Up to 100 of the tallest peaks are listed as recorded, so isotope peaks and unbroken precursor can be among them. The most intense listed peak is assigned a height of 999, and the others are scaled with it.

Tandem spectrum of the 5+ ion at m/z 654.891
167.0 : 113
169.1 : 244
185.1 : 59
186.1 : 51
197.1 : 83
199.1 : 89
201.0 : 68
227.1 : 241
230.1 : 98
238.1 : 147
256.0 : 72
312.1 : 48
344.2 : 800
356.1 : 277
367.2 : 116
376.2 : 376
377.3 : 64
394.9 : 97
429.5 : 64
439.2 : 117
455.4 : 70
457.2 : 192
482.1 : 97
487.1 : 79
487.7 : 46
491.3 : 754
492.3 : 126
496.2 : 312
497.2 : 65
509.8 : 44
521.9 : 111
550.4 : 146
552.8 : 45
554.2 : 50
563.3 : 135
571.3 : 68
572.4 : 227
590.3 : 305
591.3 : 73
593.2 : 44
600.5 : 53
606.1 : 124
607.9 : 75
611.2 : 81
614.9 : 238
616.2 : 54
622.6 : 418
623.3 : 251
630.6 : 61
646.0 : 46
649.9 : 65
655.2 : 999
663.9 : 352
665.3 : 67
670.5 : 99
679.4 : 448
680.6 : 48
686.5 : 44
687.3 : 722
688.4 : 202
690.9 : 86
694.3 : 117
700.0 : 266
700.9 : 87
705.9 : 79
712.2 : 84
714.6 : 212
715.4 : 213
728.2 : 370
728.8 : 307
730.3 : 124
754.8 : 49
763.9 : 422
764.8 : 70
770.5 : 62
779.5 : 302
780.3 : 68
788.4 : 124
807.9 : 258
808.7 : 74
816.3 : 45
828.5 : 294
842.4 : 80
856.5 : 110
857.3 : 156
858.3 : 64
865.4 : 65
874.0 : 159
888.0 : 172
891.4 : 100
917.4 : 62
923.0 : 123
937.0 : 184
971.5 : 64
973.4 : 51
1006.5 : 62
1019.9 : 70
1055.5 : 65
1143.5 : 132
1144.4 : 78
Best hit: [TMT6plex]-HEPHQDS[Phospho]GEEAEGC[Carbamidomethyl]PSAPEETPVDK[TMT6plex]
Posterior probability: 99%
Alternatives: -
PTMs: a TMT 6/10/11-plex tag on the N-terminus, phosphorylation on S7, carbamidomethylation on C14 and a TMT 6/10/11-plex tag on K25
Elemental formula: C127[13C]8H207N34[15N]2O54PS
Calculated monoisotopic mass: 3269.4226 Da
Share of listed intensity explained: 52%
Source protein: Calmin (CLMN, Q96JQ2)
Taxon: Homo sapiens
Neutral mass: 3269.419 Da
Stretches of unproven order: Q5-D6, S7-E9, P15-S16, P18-E19
Peak identities: y1 = 376.2 | y2 = 491.3 | y3 = 590.3 | y4 = 687.3 | y4++ = 344.2 | y5 = 788.4 | y5++ = 394.9 | y6 = 917.4 | y8 = 1143.5 | y9++ = 607.9 | y11++ = 700.0 | b1 = 367.2 | b2 = 496.2 | b3 = 593.2 | b4 = 730.3 | b6 = 973.4 | b9++ = 663.9 | b10++ = 728.2 | b11++ = 763.9 | b12++ = 828.5 | b13++ = 857.3 | b14++ = 937.0 | y5-H2O = 770.5 | b7-H3PO4++ = 521.9 | b8-H3PO4++ = 550.4 | b9-H3PO4++ = 614.9 | b10-H3PO4++ = 679.4 | b12-H3PO4++ = 779.5 | b13-H3PO4++ = 807.9 | b16-H2O++ = 1019.9 | b17-H2O++ = 1055.5 | y1 isotope = 377.3 | y2 isotope = 492.3 | b2 isotope = 497.2 | y3 isotope = 591.3 | y4 isotope = 688.4 | y8 isotope = 1144.4

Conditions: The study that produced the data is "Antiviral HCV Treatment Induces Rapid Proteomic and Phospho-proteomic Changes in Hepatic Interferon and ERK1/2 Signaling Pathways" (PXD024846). In terms of species, the sample is from Homo sapiens. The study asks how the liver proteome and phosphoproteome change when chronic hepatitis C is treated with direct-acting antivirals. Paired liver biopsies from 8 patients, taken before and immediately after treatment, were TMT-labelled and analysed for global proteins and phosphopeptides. Experimental condition: material: liver biopsy; clinical group: chronic hepatitis C virus infection; treatment: before and after direct-acting antiviral therapy mixed in TMT plex. Recorded on Orbitrap Fusion. Fragment masses are of low resolution, good to about 0.5 m/z.